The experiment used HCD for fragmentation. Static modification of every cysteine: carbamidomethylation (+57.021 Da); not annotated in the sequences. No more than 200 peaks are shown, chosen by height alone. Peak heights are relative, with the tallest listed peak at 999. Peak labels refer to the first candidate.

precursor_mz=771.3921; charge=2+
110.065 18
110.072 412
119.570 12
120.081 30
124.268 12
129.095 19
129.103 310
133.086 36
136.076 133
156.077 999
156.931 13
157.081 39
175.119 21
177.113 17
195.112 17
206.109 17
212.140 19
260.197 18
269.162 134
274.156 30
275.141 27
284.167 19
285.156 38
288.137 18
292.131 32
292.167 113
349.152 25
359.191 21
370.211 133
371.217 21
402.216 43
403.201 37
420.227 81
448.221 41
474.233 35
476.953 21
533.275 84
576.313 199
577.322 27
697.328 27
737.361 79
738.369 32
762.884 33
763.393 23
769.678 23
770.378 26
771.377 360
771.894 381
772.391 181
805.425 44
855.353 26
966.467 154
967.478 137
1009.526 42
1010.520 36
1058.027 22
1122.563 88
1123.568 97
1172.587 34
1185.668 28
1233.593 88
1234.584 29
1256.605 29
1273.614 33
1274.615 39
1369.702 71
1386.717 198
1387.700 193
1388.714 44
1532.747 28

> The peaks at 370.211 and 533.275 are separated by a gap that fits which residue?
Peak-to-peak difference 163.064; matches tyrosine (Y), residue mass 163.063.

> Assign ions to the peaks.
156.077 [y1 +H]; 269.162 [y2 +I]; 370.211 [y3 +T]; 533.275 [y4 +Y]; 737.361 [y6 +GF]; 966.467 [y8 +TQ]; 1122.563 [y10 +GV]; 292.167 [b2 +KY]; 420.227 [b3 +Q]; 576.313 [b5 +GV]; 805.425 [b7 +TQ]; 1009.526 [b9 +GF]; 1172.587 [b10 +Y]; 1273.614 [b11 +T]; 1386.717 [b12 +I]; 1233.593 [y11-NH3]; 274.156 [b2-H2O]; 275.141 [b2-NH3]; 402.216 [b3-H2O]; 403.201 [b3-NH3]; 1256.605 [b11-NH3]; 1369.702 [b12-NH3]; 762.884 [prec-NH3++]; 285.156 [QGV internal]; 292.131 [YQ internal]; 349.152 [YQG internal]; 448.221 [YQGV internal]; 110.072 [H immonium]; 120.081 [F immonium]; 136.076 [Y immonium]; 157.081 [y1 isotope]; 371.217 [y3 isotope]; 577.322 [b5 isotope]; 738.369 [y6 isotope]; 967.478 [y8 isotope]; 1123.568 [y10 isotope]; 1274.615 [b11 isotope]

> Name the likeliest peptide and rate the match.
* KYQGVTQGFYTIH - 0.99